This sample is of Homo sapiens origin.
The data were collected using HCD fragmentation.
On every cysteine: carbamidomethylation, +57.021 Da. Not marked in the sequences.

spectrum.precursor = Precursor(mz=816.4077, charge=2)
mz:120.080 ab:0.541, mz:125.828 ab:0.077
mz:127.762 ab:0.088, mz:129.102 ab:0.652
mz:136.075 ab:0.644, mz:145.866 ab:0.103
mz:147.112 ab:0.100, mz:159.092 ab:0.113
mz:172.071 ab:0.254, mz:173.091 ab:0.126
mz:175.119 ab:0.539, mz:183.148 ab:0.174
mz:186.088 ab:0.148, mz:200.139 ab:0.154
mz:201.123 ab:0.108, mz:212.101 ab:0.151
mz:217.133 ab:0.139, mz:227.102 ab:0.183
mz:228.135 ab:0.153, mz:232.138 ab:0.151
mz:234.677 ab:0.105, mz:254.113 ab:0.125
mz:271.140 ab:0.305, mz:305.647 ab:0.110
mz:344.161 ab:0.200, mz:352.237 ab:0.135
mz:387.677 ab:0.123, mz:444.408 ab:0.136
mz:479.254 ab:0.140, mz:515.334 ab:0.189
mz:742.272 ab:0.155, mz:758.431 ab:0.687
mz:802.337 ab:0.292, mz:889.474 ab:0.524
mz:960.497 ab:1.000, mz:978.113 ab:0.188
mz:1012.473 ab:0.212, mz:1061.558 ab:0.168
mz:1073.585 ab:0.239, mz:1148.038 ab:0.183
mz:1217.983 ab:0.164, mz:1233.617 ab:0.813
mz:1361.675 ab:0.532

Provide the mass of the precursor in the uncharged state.
Evaluating 2 × (m/z − 1.00728) gives 1630.801 Da.

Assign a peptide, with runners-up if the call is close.
NGVQCLAMGWGLLGR (confident, 99%)

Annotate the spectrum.
Imm-W 159.092, b2 172.071, y1 175.119, internal VQ-CO 200.139, internal VQ 228.135, y2 232.138, b3-NH3 254.113, b3 271.140, y5 515.334, y7 758.431, y8 889.474, y9 960.497, y10 1073.585, y11 1233.617, y12 1361.675

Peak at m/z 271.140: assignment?
The ion at m/z 271.140 is b3, corresponding to the first 3 residues (NGV), charge 1+.